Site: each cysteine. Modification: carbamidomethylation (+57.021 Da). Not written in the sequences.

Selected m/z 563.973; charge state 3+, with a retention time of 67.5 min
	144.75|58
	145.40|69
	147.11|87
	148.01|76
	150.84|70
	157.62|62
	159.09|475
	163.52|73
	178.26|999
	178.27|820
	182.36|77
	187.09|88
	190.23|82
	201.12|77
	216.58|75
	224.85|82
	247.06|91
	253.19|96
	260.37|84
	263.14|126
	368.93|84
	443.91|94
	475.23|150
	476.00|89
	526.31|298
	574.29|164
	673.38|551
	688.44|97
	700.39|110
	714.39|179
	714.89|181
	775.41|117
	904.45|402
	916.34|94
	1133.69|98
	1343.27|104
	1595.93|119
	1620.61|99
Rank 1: RLAGQFLEELRNPF
Certainty: highly likely, 90%
Modified residues: none | Calculated monoisotopic mass: 1688.8998 Da | Explained intensity: 30% | Bond coverage: 5 of 13 | Neutral mass: 1688.897 Da
Ions assigned: b6 at 673.38; y7 at 904.45; b5 at 526.31; b12++ isotope at 714.89; b12++ at 714.39; y9-NH3++ at 574.29; y2 at 263.14; y6 at 775.41

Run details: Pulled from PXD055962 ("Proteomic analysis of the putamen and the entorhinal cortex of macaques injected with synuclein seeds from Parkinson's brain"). The sample: organism: Papio (baboon). Digested with trypsin. Fragment spectra were generated by HCD and measured on Orbitrap Fusion Lumos.